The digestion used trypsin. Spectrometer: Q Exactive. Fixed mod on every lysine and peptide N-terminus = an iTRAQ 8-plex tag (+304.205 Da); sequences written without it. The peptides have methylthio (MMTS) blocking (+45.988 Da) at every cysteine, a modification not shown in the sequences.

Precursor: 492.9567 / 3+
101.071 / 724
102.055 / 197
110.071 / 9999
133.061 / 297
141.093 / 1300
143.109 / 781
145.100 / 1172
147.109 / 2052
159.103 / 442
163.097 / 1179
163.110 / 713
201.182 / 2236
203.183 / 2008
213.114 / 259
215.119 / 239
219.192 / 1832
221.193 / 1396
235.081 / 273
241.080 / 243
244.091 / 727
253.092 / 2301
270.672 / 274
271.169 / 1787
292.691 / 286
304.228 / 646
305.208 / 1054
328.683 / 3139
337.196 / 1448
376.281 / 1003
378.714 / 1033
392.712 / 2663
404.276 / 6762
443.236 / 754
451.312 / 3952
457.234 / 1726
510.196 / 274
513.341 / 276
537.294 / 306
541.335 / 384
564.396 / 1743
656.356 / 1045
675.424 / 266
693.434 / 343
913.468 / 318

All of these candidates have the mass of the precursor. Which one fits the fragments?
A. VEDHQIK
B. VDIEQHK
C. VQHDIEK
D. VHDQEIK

D. Matched b and y ion counts: 6 for A, 3 for B, 5 for C and 12 for D.

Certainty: very strong
Ion assignments:
101.071 imm Q
102.055 imm E
110.071 imm H
244.091 DQ internal
253.092 HD internal
271.169 b2 2+
305.208 cleaved tag
328.683 b3 2+
376.281 a1
392.712 b4 2+
404.276 b1
451.312 y1
457.234 b5 2+
513.341 a2
537.294 y6 2+
541.335 b2
564.396 y2
656.356 b3
675.424 y3-H2O
693.434 y3
913.468 b5